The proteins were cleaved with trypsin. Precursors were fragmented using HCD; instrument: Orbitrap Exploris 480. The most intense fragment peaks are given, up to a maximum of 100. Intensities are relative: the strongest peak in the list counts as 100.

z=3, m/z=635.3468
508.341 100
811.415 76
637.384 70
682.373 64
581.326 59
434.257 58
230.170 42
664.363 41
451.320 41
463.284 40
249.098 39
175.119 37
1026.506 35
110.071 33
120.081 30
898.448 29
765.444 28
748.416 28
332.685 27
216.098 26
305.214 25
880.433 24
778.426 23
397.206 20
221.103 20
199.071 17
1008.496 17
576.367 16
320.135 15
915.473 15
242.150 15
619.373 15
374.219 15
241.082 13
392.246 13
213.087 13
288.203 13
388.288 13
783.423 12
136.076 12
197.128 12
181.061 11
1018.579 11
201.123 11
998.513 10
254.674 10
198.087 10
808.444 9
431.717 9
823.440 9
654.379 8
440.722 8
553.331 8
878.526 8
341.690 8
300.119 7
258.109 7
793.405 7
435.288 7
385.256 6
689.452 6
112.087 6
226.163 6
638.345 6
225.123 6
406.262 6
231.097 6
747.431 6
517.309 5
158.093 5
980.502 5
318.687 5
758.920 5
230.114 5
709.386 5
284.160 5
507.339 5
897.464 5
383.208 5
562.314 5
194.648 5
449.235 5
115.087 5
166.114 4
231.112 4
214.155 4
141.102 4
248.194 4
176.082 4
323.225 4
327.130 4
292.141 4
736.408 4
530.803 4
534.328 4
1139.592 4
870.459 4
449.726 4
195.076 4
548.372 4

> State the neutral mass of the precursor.
In daltons, 1903.019, from (m/z − 1.00728) × 3.

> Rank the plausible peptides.
1. [TMTpro]-EFTESQLQEGK[TMTpro]	firm, 99%

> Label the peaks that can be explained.
* 451.320 = y1+
* 226.163 = y1++
* 508.341 = y2+
* 254.674 = y2++
* 637.384 = y3+
* 765.444 = y4+
* 878.526 = y5+
* 434.257 = b1+
* 581.326 = b2+
* 682.373 = b3+
* 811.415 = b4+
* 898.448 = b5+
* 1026.506 = b6+
* 1139.592 = b7+
* 619.373 = y3-H2O+
* 747.431 = y4-H2O+
* 748.416 = y4-NH3+
* 374.219 = y4-H2O++
* 664.363 = b3-H2O+
* 793.405 = b4-H2O+
* 880.433 = b5-H2O+
* 1008.496 = b6-H2O+
* 406.262 = a1+
* 553.331 = a2+
* 654.379 = a3+
* 783.423 = a4+
* 998.513 = a6+
* 198.087 = internal-SQ-H2O
* 213.087 = internal-TE-H2O
* 214.155 = internal-QL-CO
* 216.098 = internal-SQ
* 230.114 = internal-QE-CO
* 231.097 = internal-TE
* 242.150 = internal-QL
* 258.109 = internal-QE
* 120.081 = imm(F)
* 305.214 = intact tag
Further peaks fit a co-eluting peptide: [TMTpro]-SAISDIEVENRPLPGHTQLR [z=4] - y1+ 175.119, y2+ 288.203, b2+ 463.284, y4+ 517.309, b3+ 576.367, b5+ 778.426, y7+ 808.444, y9+ 1018.579